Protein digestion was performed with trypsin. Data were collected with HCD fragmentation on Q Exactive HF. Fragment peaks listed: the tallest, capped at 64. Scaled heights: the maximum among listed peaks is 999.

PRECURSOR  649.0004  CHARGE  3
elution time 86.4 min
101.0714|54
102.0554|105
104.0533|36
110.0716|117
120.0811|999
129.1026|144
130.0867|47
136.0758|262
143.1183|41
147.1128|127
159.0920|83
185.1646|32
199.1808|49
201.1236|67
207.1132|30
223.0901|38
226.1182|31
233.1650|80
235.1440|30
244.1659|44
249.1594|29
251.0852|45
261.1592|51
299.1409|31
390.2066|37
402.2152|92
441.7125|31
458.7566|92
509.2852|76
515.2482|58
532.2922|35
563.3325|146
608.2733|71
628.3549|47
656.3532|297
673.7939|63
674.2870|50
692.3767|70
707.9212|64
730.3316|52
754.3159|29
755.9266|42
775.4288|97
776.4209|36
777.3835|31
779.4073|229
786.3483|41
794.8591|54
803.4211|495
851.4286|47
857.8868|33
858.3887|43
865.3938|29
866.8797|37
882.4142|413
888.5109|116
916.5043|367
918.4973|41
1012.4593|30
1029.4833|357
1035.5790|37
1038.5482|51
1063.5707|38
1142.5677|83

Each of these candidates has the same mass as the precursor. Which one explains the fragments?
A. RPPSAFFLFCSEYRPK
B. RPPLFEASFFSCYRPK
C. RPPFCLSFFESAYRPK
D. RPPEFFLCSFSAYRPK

Candidate A.

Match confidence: high, 99%
Labelled peaks:
102.06 → immonium E
120.08 → immonium F
129.10 → y1-H2O
130.09 → y1-NH3
136.08 → immonium Y
147.11 → y1
223.09 → int FC-CO
233.17 → int FL-CO
244.17 → y2
251.09 → int FC
261.16 → int FL
390.21 → y6²⁺
402.22 → b7²⁺
441.71 → y7²⁺
458.76 → b8²⁺
509.29 → b5
515.25 → y8²⁺
532.29 → b9²⁺
563.33 → y4
628.35 → a6
656.35 → b6
692.38 → y5
775.43 → a7
779.41 → y6
803.42 → b7
865.39 → y7-NH3
882.41 → y7
888.51 → a8
916.50 → b8
1012.46 → y8-NH3
1029.48 → y8
1035.58 → a9
1063.57 → b9
1142.57 → y9